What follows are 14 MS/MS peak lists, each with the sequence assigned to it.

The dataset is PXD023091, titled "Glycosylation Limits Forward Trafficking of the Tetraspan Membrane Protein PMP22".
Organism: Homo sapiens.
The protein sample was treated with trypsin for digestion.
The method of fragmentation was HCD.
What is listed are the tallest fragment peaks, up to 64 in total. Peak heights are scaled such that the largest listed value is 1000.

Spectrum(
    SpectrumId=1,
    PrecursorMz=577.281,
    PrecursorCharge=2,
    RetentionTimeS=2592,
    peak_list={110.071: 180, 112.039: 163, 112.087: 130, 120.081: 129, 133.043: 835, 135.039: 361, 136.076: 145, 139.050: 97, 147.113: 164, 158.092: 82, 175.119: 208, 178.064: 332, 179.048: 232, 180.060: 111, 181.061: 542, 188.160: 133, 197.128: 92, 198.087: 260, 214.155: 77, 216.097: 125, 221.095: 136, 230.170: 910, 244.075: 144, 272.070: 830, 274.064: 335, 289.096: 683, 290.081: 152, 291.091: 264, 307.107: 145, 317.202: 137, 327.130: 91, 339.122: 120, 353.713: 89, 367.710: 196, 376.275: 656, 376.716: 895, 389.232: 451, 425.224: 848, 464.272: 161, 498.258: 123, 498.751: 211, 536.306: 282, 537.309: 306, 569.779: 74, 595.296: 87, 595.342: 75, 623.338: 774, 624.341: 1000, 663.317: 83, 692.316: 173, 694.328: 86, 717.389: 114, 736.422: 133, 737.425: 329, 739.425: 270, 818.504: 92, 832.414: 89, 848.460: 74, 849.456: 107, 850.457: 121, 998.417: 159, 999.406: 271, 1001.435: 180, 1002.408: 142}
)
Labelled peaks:
y(1) +K(tmt) 376.28
y(2) +C(cam) 536.31
y(3) +S 623.34
y(4) +I 736.42
b(2) +(ac)-SC(cam) 290.08
b(2)-H2O 272.07
immonium C(cam) 133.04
intact tag 230.17
Suggested sequence: (ac)-SC(cam)QISC(cam)K(tmt) [firm, 99%]

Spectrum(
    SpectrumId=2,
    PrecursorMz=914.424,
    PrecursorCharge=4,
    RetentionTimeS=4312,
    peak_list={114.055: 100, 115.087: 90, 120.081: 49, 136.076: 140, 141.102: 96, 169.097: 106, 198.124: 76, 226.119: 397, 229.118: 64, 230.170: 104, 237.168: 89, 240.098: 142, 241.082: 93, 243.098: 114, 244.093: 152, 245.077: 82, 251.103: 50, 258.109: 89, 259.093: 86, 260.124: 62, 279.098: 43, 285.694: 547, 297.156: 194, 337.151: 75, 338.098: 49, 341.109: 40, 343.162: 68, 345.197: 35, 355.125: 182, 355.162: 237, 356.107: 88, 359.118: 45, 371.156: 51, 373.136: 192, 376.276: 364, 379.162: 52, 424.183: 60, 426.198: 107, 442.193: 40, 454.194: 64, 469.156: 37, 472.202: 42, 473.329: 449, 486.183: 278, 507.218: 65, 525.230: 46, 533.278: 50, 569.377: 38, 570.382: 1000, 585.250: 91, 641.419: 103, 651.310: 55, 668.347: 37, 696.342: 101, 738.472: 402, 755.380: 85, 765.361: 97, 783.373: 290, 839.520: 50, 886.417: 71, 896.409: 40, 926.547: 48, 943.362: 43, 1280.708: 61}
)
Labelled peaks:
y(1) +K(tmt) 376.28
y(2) +P 473.33
y(2)²⁺ 237.17
y(3) +P 570.38
y(3)²⁺ 285.69
y(4) +A 641.42
y(5) +P 738.47
y(6) +T 839.52
y(7) +S 926.55
y(10) +PQE 1280.71
b(1) +(ac)-A 114.06
b(2) +E 243.10
b(3) +Q 371.16
b(4) +D 486.18
b(5) +V 585.25
b(8) +END 943.36
b(4)-NH3 469.16
a(3) 343.16
internal AP-CO 141.10
internal AP 169.10
internal PQ-CO 198.12
internal PQ 226.12
internal VE 229.12
internal EQ-H2O 240.10
internal EE-H2O 241.08
internal QD 244.09
internal DE 245.08
internal DY-CO 251.10
internal EQ 258.11
internal EE 259.09
internal DY 279.10
internal PQA 297.16
internal EPQ-H2O 337.15
internal END-H2O 341.11
internal EQD-H2O 355.13
internal EPQ 355.16
internal END 359.12
internal EQD 373.14
internal EPQA 426.20
internal PQES 442.19
internal EQDV 472.20
internal PQAPQE 651.31
immonium Y 136.08
intact tag 230.17
Suggested sequence: (ac)-AEQDVENDLLDYDEEEEPQAPQESTPAPPK(tmt) [good, 90%]

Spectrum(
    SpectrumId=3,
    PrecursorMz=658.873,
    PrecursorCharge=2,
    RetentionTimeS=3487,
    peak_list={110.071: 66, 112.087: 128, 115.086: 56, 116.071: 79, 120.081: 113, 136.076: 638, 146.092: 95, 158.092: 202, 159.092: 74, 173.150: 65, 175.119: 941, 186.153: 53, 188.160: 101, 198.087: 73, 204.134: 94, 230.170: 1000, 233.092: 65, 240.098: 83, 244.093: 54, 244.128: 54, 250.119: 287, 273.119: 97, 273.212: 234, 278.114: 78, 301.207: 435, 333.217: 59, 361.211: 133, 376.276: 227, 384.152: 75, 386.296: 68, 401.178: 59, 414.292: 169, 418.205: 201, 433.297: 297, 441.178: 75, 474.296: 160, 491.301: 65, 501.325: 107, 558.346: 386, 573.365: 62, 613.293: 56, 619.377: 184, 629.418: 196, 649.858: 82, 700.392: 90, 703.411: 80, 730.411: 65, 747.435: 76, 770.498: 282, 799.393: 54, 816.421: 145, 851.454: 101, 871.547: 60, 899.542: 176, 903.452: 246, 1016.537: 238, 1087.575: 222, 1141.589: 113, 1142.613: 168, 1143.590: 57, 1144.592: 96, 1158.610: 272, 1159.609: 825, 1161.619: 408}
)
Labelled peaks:
y(1) +R 175.12
y(3) +QD 418.21
y(7) 816.42
y(8) +S 903.45
y(9) +L 1016.54
b(1) +(tmt)-A 301.21
b(2) +L 414.29
b(3) +S 501.33
b(4) +G 558.35
b(6) +VL 770.50
b(7) +E 899.54
y(1)-NH3 158.09
y(2)-NH3 273.12
y(3)-NH3 401.18
y(7)-NH3 799.39
a(1) 273.21
a(2) 386.30
a(7) 871.55
internal SGV 244.13
immonium R-NH3 112.09
intact tag 230.17
Suggested sequence: (tmt)-ALSGVLEQDR [firm, 99%]

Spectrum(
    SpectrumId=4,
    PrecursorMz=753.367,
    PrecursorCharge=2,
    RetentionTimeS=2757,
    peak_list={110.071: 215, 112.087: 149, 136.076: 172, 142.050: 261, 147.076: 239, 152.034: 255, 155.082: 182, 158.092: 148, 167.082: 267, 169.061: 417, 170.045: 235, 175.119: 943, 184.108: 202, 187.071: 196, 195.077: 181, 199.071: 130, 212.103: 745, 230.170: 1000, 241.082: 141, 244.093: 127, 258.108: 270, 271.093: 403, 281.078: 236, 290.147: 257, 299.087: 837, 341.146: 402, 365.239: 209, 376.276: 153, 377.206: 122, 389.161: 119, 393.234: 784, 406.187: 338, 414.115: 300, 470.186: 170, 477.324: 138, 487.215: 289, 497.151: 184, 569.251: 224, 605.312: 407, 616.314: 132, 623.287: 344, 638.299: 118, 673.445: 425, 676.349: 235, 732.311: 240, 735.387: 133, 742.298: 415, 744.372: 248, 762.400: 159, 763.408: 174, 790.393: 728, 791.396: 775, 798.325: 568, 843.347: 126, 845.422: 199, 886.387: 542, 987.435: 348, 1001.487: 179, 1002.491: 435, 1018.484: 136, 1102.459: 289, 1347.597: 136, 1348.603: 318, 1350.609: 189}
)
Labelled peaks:
y(1) +R 175.12
y(2) +D 290.15
y(9) 1018.48
b(4) 616.31
b(5) +Q 744.37
b(6) +T 845.42
y(1)-NH3 158.09
immonium R-NH3 112.09
intact tag 230.17
Suggested sequence: (tmt)-EEGAQTLEEDR [good, 90%]

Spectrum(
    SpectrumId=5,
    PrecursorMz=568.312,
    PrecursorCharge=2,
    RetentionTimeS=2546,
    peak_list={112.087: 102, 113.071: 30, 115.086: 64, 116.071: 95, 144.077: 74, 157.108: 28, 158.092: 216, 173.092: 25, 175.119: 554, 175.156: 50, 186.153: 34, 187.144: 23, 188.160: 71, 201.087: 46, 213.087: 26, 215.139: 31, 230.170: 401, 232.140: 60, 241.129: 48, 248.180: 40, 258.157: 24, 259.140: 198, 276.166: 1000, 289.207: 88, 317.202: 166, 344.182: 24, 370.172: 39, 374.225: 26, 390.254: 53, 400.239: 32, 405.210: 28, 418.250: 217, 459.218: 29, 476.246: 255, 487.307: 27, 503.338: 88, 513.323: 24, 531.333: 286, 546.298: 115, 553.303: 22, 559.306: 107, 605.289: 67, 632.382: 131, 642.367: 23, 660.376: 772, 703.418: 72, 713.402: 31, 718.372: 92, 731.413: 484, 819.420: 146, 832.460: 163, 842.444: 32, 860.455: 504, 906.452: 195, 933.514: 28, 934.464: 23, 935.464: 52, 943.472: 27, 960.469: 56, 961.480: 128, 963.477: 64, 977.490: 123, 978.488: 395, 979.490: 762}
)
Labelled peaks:
y(1) +R 175.12
y(2) +T 276.17
y(3) +E 405.21
y(4) +A 476.25
y(5) +E 605.29
y(6) +L 718.37
y(7) +T 819.42
b(1) +(tmt)-S 317.20
b(2) +T 418.25
b(3) +L 531.33
b(4) +E 660.38
b(5) +A 731.41
b(6) +E 860.46
y(1)-H2O 157.11
y(1)-NH3 158.09
y(2)-H2O 258.16
y(2)-NH3 259.14
y(4)-NH3 459.22
b(2)-H2O 400.24
b(3)-H2O 513.32
b(4)-H2O 642.37
b(5)-H2O 713.40
b(6)-H2O 842.44
a(1) 289.21
a(2) 390.25
a(3) 503.34
a(4) 632.38
a(5) 703.42
a(6) 832.46
parent-H2O²⁺ 559.31
internal EA-CO 173.09
internal TL-CO 187.14
internal EA 201.09
internal TL 215.14
internal TLE 344.18
immonium R-NH3 112.09
intact tag 230.17
Suggested sequence: (tmt)-STLEAETR [firm, 99%]

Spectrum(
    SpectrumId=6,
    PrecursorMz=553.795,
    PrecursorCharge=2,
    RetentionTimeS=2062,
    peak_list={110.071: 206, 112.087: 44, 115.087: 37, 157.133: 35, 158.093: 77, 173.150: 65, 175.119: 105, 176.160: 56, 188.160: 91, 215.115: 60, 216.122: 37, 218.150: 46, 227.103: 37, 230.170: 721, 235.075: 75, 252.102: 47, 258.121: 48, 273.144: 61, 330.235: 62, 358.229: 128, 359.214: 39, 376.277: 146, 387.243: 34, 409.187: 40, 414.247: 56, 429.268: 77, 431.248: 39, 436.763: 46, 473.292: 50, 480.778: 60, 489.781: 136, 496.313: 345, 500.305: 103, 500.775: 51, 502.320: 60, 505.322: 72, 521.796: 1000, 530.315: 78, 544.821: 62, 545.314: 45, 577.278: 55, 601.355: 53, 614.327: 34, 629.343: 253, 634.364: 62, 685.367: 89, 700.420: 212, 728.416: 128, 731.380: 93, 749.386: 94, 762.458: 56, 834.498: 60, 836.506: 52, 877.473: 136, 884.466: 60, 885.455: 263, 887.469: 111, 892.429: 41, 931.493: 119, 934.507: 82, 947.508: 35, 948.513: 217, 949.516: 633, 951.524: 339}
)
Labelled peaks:
y(1) +R 175.12
b(1) +(tmt)-Q 358.23
b(2) +A 429.27
b(3) +A 500.31
b(4) +E 629.34
b(5) +V 728.42
y(1)-NH3 158.09
y(2)-NH3 215.12
y(4)-CH4SO 414.25
y(6)-CH4SO 614.33
y(7)-CH4SO 685.37
a(1) 330.24
a(4) 601.36
a(5) 700.42
parent-CH4SO²⁺ 521.80
immonium R-NH3 112.09
intact tag 230.17
Suggested sequence: (tmt)-QAAEVM(ox)GR [good, 90%]

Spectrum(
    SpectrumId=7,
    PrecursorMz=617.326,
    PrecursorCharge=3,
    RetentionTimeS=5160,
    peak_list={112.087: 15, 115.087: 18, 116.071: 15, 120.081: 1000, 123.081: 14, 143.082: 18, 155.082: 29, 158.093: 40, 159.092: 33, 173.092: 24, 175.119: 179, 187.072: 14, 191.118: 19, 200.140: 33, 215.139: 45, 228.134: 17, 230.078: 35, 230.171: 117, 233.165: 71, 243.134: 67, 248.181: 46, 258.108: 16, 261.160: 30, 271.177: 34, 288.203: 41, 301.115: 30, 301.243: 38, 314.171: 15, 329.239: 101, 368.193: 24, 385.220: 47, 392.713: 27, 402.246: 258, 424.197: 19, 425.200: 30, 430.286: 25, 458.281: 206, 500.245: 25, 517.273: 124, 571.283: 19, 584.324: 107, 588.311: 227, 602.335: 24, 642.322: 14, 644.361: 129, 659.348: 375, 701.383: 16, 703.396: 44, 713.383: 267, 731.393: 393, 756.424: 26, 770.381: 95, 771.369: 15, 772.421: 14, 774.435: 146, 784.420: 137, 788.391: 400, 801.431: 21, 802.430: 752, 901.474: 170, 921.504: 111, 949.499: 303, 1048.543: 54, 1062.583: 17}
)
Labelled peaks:
y(1) +R 175.12
y(2) +L 288.20
y(3) +N 402.25
y(4) +D 517.27
y(5) +A 588.31
y(6) +A 659.35
y(7) +E 788.39
y(8) +L 901.47
y(9) +F 1048.54
b(1) +(tmt)-V 329.24
b(2) +E 458.28
b(3) +W 644.36
b(4) +S 731.39
b(5) +A 802.43
b(6) +F 949.50
b(7) +L 1062.58
y(1)-NH3 158.09
y(2)-NH3 271.18
y(3)-NH3 385.22
y(4)-NH3 500.25
y(5)-NH3 571.28
y(6)-NH3 642.32
y(7)-H2O 770.38
y(7)-NH3 771.37
b(4)-H2O 713.38
b(5)-H2O 784.42
a(1) 301.24
a(2) 430.29
a(4) 703.40
a(5) 774.44
a(6) 921.50
internal AA-CO 115.09
internal AA 143.08
internal AD 187.07
internal NL-CO 200.14
internal LE-CO 215.14
internal NL 228.13
internal DN 230.08
internal FL-CO 233.17
internal LE 243.13
internal AAD 258.11
internal FL 261.16
internal ADN 301.12
internal LEA 314.17
immonium R-NH3 112.09
immonium F 120.08
immonium W 159.09
intact tag 230.17
Suggested sequence: (tmt)-VEWSAFLEAADNLR [firm, 99%]

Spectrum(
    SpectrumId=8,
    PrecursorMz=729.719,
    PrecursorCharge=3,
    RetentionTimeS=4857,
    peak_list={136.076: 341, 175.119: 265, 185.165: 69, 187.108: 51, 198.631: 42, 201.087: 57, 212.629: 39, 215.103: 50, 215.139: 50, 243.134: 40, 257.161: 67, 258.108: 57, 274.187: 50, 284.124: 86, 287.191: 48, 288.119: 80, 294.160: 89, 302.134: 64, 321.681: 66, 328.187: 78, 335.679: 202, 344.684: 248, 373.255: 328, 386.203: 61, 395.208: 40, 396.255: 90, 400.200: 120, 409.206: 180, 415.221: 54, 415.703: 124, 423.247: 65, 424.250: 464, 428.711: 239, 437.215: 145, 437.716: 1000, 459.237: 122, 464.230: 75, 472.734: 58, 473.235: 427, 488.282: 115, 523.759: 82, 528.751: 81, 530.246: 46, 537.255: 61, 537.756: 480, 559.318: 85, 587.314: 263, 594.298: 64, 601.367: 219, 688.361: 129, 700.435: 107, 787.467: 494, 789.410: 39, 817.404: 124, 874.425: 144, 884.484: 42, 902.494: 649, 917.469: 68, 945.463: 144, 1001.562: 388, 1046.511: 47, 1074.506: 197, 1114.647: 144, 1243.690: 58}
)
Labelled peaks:
y(1) +R 175.12
b(3) +(tmt)-SEL 559.32
b(4) +E 688.36
b(5) +E 817.40
b(6) +Q 945.46
a(5) 789.41
a(6) 917.47
Suggested sequence: (tmt)-SELEEQLTPVAEETRAR [good, 90%]

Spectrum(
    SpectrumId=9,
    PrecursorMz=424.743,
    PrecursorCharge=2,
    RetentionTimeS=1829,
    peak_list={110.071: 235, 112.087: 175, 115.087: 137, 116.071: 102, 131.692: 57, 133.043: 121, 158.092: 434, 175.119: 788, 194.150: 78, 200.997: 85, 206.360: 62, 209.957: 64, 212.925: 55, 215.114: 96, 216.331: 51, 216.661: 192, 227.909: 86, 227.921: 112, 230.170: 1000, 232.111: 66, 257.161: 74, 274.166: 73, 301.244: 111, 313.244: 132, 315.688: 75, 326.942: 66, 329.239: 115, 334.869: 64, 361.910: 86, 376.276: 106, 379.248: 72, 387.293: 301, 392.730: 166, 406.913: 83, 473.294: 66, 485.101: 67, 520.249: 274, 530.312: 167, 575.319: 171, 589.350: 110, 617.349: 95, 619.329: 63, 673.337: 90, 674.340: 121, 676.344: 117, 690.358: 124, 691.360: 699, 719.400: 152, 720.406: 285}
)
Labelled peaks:
y(1) +R 175.12
y(6) 520.25
b(1) +(tmt)-V 329.24
b(3) +GS 473.29
b(4) +G 530.31
b(5) +S 617.35
y(1)-NH3 158.09
y(2)-NH3 215.11
a(1) 301.24
a(5) 589.35
immonium R-NH3 112.09
intact tag 230.17
Suggested sequence: (tmt)-VGSGSGR [good, 95%]

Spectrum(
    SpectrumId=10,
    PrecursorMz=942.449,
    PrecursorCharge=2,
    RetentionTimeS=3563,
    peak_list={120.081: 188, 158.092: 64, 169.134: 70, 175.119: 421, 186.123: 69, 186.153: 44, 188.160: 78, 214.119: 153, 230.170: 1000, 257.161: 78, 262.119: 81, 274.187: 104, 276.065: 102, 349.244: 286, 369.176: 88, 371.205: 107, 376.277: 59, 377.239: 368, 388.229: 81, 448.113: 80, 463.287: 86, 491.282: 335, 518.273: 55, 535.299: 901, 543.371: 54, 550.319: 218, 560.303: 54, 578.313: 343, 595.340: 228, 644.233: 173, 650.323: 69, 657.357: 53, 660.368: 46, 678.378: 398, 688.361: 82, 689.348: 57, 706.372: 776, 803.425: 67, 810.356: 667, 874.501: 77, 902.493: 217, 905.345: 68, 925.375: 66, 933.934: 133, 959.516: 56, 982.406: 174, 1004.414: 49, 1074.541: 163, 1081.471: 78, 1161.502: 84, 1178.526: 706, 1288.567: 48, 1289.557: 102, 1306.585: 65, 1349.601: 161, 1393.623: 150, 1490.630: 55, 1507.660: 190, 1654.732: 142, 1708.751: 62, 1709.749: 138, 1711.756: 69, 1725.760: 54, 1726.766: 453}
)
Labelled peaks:
y(1) +R 175.12
y(2) +V 274.19
y(3) +N 388.23
y(4) +F 535.30
y(5) +D 650.32
y(6) +C(cam) 810.36
y(7) +D 925.38
y(8) +G 982.41
y(9) +V 1081.47
y(10) +P 1178.53
y(11) +Q 1306.59
y(12) +S 1393.62
y(13) +N 1507.66
b(1) +(tmt)-F 377.24
b(2) +N 491.28
b(3) +S 578.31
b(4) +Q 706.37
b(5) +P 803.43
b(6) +V 902.49
b(7) +G 959.52
b(8) +D 1074.54
b(10) +C(cam)D 1349.60
y(1)-NH3 158.09
y(2)-NH3 257.16
y(3)-NH3 371.21
y(4)-NH3 518.27
y(10)-NH3 1161.50
y(11)-H2O 1288.57
y(11)-NH3 1289.56
y(13)-NH3 1490.63
b(3)-H2O 560.30
b(4)-H2O 688.36
b(4)-NH3 689.35
a(1) 349.24
a(2) 463.29
a(3) 550.32
a(4) 678.38
a(6) 874.50
parent-NH3²⁺ 933.93
internal NV-CO 186.12
internal NV 214.12
internal FN 262.12
internal DC(cam) 276.07
internal PVGD 369.18
internal GDC(cam)D 448.11
internal PVGDC(cam)D 644.23
immonium F 120.08
intact tag 230.17
Suggested sequence: (tmt)-FNSQPVGDC(cam)DFNVR [firm, 99%]

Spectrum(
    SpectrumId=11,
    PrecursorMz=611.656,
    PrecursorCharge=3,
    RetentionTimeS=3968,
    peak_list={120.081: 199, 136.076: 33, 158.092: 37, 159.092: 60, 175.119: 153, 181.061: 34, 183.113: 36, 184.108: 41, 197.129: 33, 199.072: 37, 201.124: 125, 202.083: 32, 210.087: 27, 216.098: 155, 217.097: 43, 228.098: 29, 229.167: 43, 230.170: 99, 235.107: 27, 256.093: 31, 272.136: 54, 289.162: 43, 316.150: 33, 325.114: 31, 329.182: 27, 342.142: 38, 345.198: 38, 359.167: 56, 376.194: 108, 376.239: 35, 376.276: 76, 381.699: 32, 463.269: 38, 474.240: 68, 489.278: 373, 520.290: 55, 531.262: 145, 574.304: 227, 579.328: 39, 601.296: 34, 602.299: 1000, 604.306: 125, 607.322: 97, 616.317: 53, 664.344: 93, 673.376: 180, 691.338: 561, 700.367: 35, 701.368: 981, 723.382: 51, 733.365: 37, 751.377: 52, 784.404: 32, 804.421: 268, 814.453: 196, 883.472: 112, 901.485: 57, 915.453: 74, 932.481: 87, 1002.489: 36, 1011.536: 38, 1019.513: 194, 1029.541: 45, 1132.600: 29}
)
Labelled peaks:
y(1) +R 175.12
y(2) +N 289.16
y(3) +S 376.19
y(4) +I 489.28
y(5) +D 604.31
y(6) +S 691.34
y(7) +I 804.42
y(8) +Q 932.48
y(9) +S 1019.51
y(10) +I 1132.60
b(1) +(tmt)-D 345.20
b(2) +E 474.24
b(3) +G 531.26
b(4) +A 602.30
b(5) +V 701.37
b(6) +I 814.45
b(7) +S 901.49
b(8) +Q 1029.54
y(1)-NH3 158.09
y(2)-NH3 272.14
y(3)-NH3 359.17
y(8)-NH3 915.45
y(9)-NH3 1002.49
b(7)-H2O 883.47
b(8)-H2O 1011.54
a(4) 574.30
a(5) 673.38
internal IS-H2O 183.11
internal IS 201.12
internal SN 202.08
internal SQ 216.10
internal ISD 316.15
internal ISQ 329.18
intact tag 230.17
Suggested sequence: (tmt)-DEGAVISQISDISNR [firm, 99%]

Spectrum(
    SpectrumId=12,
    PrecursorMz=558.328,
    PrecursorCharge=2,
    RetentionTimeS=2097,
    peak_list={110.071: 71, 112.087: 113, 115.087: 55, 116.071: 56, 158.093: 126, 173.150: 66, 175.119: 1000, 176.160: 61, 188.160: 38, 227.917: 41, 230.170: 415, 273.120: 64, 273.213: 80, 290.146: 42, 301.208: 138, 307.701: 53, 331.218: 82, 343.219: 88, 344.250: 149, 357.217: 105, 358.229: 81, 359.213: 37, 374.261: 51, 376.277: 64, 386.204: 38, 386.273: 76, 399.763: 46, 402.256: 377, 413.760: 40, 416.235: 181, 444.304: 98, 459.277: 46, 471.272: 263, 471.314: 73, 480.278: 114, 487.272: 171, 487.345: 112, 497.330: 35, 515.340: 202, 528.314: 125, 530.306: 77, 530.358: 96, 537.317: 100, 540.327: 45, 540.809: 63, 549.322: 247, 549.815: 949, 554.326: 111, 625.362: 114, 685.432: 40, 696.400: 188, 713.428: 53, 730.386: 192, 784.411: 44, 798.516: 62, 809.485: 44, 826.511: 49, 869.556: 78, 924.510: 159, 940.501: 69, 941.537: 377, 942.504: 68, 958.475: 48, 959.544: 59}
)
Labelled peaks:
y(1) +R 175.12
y(2) +D 290.15
y(7) 730.39
b(1) +(tmt)-R 386.27
b(5) 713.43
b(5)²⁺ 357.22
b(6) +L 826.51
b(6)²⁺ 413.76
b(7) +D 941.54
b(7)²⁺ 471.27
y(1)-NH3 158.09
y(2)-NH3 273.12
y(3)-NH3 386.20
b(3)-NH3 554.33
b(4)-NH3 625.36
b(5)-NH3 696.40
b(6)-NH3 809.49
b(7)-NH3 924.51
a(5) 685.43
a(6) 798.52
parent-H2O²⁺ 549.32
parent-NH3²⁺ 549.82
immonium R-NH3 112.09
intact tag 230.17
Suggested sequence: (tmt)-RGQAALDR [good, 90%]

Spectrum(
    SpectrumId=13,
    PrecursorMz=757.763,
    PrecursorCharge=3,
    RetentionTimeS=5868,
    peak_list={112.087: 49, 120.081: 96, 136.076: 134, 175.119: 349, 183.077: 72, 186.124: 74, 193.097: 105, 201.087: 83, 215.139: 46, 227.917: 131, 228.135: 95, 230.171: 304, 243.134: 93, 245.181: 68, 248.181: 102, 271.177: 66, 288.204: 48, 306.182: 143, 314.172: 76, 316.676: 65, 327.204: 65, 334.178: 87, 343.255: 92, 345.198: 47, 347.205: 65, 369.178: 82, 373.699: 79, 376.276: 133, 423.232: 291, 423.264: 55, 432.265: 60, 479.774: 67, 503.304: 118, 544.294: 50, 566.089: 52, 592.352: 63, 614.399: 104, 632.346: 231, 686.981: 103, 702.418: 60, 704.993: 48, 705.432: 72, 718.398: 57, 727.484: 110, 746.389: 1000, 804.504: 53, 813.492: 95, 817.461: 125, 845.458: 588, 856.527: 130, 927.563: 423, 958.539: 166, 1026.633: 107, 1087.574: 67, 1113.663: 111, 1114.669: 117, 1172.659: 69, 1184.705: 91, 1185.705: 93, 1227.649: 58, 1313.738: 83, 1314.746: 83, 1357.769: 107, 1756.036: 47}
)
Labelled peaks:
y(1) +R 175.12
y(2) +I 288.20
y(5) +NVL 614.40
y(6) +I 727.48
y(7) +E 856.53
y(8) +A 927.56
y(9) +V 1026.63
y(10) +S 1113.66
y(11) +A 1184.71
y(12) +E 1313.74
b(2) +(tmt)-TT 432.27
b(3) +A 503.30
b(4) +E 632.35
b(5) +N 746.39
b(6) +V 845.46
b(7) +L 958.54
b(8) +E 1087.57
y(2)-NH3 271.18
b(10)-H2O 1227.65
a(5) 718.40
a(6) 817.46
internal AE-H2O 183.08
internal AE 201.09
internal LE-CO 215.14
internal IN 228.14
internal LE 243.13
internal LEA 314.17
internal NVL 327.20
immonium R-NH3 112.09
intact tag 230.17
y(10) iso1 1114.67
y(11) iso1 1185.71
y(12) iso1 1314.75
Suggested sequence: (tmt)-TTAENVLEASVAEINVLIR [firm, 99%]

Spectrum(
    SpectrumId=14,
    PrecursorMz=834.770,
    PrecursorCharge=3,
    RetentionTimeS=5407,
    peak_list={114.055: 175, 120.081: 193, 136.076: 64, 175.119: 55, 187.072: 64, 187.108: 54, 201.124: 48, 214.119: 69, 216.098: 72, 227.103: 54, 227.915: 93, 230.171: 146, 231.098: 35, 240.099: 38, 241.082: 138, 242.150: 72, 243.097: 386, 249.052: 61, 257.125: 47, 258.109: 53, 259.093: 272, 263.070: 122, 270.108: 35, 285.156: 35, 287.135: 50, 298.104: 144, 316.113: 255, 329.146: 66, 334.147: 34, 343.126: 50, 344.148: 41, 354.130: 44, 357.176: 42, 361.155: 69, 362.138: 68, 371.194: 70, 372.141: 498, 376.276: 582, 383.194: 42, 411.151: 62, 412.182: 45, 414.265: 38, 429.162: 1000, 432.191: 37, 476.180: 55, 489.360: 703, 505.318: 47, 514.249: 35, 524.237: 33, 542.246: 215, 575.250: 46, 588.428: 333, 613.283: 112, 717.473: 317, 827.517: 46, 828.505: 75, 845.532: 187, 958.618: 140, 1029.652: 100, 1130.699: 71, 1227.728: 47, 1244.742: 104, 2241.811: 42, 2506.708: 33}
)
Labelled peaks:
y(1) +K(tmt) 376.28
y(2) +L 489.36
y(3) +V 588.43
y(4) +E 717.47
y(5) +Q 845.53
y(6) +L 958.62
y(7) +A 1029.65
y(8) +T 1130.70
y(9) +N 1244.74
b(1) +(ac)-A 114.06
b(2) +E 243.10
b(3) +E 372.14
b(4) +G 429.16
b(5) +I 542.25
b(6) +A 613.28
y(5)-H2O 827.52
y(5)-NH3 828.51
y(5)-H2O²⁺ 414.27
b(3)-H2O 354.13
b(4)-H2O 411.15
b(5)-H2O 524.24
a(3) 344.15
a(5) 514.25
internal EG 187.07
internal VN 214.12
internal NT 216.10
internal EE-CO 231.10
internal QE-H2O 240.10
internal EE-H2O 241.08
internal LQ 242.15
internal AAGG 257.13
internal QE 258.11
internal EE 259.09
internal M(ox)D 263.07
internal AGGV 285.16
internal NTA 287.14
internal EEG-H2O 298.10
internal EEG 316.11
internal DVN 329.15
internal QEV 357.18
internal GGVM(ox) 361.16
internal VM(ox)D 362.14
internal LQE 371.19
internal M(ox)DVN 476.18
intact tag 230.17
Suggested sequence: (ac)-AEEGIAAGGVM(ox)DVNTALQEVLK(tmt) [firm, 99%]